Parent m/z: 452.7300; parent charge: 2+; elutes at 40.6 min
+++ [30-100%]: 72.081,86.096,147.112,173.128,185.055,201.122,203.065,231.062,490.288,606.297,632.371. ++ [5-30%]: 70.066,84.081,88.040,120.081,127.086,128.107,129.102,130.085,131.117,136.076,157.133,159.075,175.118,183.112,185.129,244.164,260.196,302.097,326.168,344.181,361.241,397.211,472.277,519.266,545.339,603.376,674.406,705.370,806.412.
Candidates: {"DDAIETIK": 0.90}
Modifications: none; Theoretical neutral mass: 903.4549 Da; Precursor error: -10.5 ppm; Share of listed intensity explained: 51%; Protein match: Endoplasmic reticulum transmembrane helix translocase (SPF1, P39986)
Peak assignments: 147.112 y1 | 260.196 y2 | 361.241 y3 | 490.288 y4 | 603.376 y5 | 674.406 y6 | 231.062 b2 | 302.097 b3 | 129.102 y1-H2O | 130.085 y1-NH3 | 472.277 y4-H2O | 88.040 a1 | 203.065 a2 | 157.133 internal AI-CO | 185.129 internal AI | 326.168 internal IET-H2O | 344.181 internal IET | 84.081 immonium K-NH3 | 86.096 immonium L/I

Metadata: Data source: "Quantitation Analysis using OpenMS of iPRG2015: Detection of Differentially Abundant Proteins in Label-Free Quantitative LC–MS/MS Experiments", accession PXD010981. The sample comes from Saccharomyces cerevisiae. Sample conditions: strain: S288c (ATCC 204508); material: tryptic digest of whole cells with spiked-in protein digests; spike-in mixture: sample 1. The proteins had been digested by trypsin. Instrument: Q Exactive (fragmentation by HCD).